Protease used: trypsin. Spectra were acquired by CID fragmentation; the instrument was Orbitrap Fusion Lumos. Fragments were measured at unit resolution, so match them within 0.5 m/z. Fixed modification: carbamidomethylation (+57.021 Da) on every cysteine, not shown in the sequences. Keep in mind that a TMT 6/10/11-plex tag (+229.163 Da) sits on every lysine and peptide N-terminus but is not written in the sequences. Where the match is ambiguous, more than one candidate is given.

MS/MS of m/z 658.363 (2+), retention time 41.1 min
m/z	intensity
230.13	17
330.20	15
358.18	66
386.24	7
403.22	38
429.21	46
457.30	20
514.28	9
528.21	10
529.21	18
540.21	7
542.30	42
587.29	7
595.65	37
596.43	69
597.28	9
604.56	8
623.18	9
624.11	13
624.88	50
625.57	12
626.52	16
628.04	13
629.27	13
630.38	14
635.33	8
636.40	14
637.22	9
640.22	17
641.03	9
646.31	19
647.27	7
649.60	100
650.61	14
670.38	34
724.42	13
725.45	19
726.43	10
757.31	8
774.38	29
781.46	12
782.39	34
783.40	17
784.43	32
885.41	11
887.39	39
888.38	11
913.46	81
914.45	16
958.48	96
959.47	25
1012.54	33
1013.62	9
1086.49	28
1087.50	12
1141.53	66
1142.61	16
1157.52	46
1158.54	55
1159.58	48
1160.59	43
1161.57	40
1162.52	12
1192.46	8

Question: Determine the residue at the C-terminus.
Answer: Arginine, i.e. R.

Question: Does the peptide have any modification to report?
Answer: None.

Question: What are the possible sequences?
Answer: {"QALQNEVER": "99%"}

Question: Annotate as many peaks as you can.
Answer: 403.22 (y3), 646.31 (y5), 774.38 (y6), 887.39 (y7), 958.48 (y8), 358.18 (b1), 429.21 (b2), 542.30 (b3), 670.38 (b4), 784.43 (b5), 913.46 (b6), 1012.54 (b7), 1141.53 (b8), 386.24 (y3-NH3), 629.27 (y5-NH3), 757.31 (y6-NH3), 330.20 (a1), 514.28 (a3 or y4-H2O), 649.60 (prec-H2O^2), 647.27 (y5 13C), 888.38 (y7 13C), 914.45 (b6 13C), 959.47 (y8 13C), 1013.62 (b7 13C), 1142.61 (b8 13C)